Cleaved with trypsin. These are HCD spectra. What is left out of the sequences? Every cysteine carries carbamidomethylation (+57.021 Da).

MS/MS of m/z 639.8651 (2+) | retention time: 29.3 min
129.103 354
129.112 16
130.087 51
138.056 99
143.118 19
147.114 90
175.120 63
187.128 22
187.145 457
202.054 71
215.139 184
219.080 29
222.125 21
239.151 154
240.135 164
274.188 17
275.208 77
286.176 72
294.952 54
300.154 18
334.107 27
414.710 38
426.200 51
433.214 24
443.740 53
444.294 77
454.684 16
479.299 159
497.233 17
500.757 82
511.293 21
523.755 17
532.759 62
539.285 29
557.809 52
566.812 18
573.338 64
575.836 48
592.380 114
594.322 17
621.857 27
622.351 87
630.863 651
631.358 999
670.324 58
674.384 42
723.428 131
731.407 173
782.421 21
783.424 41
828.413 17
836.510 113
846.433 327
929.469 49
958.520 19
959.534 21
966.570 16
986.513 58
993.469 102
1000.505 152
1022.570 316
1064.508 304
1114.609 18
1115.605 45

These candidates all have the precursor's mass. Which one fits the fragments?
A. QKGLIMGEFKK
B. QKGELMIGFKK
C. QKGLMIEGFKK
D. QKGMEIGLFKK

Chosen: B (QKGELMIGFKK). Looking at matched b and y ions, we get 5 for A, 9 for B, 6 for C and 6 for D.

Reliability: confident
Assignments: 129.10 y1-H2O, 130.09 y1-NH3, 147.11 y1, 239.15 b2-H2O, 240.14 b2-NH3, 275.21 y2, 300.15 internal GEL, 426.20 b4-NH3, 479.30 y4, 539.29 b5-NH3, 557.81 b10-H2O²⁺, 566.81 b10²⁺, 575.84 y10²⁺, 592.38 y5, 630.86 p-H2O²⁺, 631.36 p-NH3²⁺, 670.32 b6-NH3, 723.43 y6, 782.42 b7-H2O, 836.51 y7, 986.51 b9-H2O, 1022.57 y9, 1114.61 b10-H2O, 1115.61 b10-NH3